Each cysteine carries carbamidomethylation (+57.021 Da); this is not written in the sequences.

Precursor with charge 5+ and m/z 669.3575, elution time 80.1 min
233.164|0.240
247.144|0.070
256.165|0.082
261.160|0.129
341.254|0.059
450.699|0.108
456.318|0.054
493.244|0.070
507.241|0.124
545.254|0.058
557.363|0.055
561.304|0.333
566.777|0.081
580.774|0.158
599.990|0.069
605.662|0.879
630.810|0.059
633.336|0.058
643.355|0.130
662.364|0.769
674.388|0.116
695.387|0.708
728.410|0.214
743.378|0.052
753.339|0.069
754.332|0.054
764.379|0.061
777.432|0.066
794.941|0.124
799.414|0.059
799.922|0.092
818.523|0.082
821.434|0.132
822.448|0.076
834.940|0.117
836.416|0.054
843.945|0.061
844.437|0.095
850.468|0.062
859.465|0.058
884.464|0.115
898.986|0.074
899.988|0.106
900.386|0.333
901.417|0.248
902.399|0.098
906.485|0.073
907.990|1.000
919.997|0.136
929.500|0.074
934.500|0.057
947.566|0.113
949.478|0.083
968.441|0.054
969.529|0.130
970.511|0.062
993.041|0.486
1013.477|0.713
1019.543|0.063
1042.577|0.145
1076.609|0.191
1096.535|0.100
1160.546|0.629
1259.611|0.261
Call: FLM(ox)HPEELFVVGLPEGISLRRPNCFGIAK
Conf.: high, 90%
Modifications: oxidation on M3
Precursor error: +2.8 ppm
Bonds covered: 11 of 28
Protein: General transcription factor II-I repeat domain-containing protein 1 (GTF2IRD1, Q9UHL9)
Order not shown by the fragments: F1-L2, M3-H4, P5-E7, G16-K29
Annotation:
y16 2+: 907.990
y16 3+: 605.662
y18 3+: 662.364
b8: 1013.477
y19 3+: 695.387
b9: 1160.546
y18 2+: 993.041
b7: 900.386
b10: 1259.611
a2: 233.164
y20 3+: 728.410
b9 2+: 580.774
y19 2+: 1042.577
y17 3+: 643.355
b2: 261.160
y14 2+: 794.941
b8 2+: 507.241
b7 2+: 450.699
b8-CH4SO: 949.478
int. VVG: 256.165
y16-H2O 2+: 898.986
int. FV: 247.144
b6-H2O: 753.339
y21 3+: 777.432
b4: 545.254
y15 2+: 859.465
Probable co-eluting peptide: GHPDLIMGFNTFLPPGYK, charge 3, m/z 668.67; its peaks: y5 561.304, b6 633.336, y6 674.388, b7 764.379

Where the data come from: Sampled organism(s): Homo sapiens. For digestion, trypsin was used. MS2 fragmentation method: HCD.